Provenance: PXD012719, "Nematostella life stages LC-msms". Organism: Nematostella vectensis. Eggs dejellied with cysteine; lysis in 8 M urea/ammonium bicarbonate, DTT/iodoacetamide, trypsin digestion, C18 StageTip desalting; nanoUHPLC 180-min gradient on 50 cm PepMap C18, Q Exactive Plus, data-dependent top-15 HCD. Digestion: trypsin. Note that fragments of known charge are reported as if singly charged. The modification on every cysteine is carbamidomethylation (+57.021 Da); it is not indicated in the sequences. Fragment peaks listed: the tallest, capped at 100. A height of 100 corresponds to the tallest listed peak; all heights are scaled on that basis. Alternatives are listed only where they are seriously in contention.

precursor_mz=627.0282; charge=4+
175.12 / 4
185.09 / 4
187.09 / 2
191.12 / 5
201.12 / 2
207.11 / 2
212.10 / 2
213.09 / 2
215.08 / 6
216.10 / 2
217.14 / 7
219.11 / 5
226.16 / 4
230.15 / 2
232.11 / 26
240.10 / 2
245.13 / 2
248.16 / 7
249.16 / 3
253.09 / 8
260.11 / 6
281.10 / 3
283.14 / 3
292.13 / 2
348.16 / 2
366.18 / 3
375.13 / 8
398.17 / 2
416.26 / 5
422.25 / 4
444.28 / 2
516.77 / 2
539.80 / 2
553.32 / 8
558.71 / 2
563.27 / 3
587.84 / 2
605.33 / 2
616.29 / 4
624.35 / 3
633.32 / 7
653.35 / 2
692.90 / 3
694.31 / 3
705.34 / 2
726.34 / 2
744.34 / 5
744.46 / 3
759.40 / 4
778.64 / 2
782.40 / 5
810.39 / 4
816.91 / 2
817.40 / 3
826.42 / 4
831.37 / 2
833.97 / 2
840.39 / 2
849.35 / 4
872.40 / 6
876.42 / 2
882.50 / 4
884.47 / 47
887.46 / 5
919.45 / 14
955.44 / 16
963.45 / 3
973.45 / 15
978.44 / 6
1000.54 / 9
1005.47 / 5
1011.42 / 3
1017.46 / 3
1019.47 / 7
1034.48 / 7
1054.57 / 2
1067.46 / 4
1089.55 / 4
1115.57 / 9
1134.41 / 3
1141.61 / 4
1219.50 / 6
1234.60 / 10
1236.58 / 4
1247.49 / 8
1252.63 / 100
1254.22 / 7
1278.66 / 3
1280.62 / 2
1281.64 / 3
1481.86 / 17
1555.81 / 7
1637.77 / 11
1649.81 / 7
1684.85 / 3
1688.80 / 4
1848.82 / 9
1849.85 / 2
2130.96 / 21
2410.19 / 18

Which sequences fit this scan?
CVDPGQCSCYHSGIPYAHGAIR (0.99)

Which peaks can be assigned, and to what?
y8 884.47; a2 232.11; y19 2130.96; y16 1848.82; y5 553.32; b3 375.13; b2 260.11; y4 416.26; y15 1688.80; y1 175.12; y11 1141.61; y12 1278.66; y6 624.35; int(PGQ) 283.14; y18++ 1017.46; y10 1054.57; int(DPGQ) 398.17

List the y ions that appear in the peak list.
y1, y4, y5, y6, y8, y10, y11, y12, y15, y16, y18 and y19.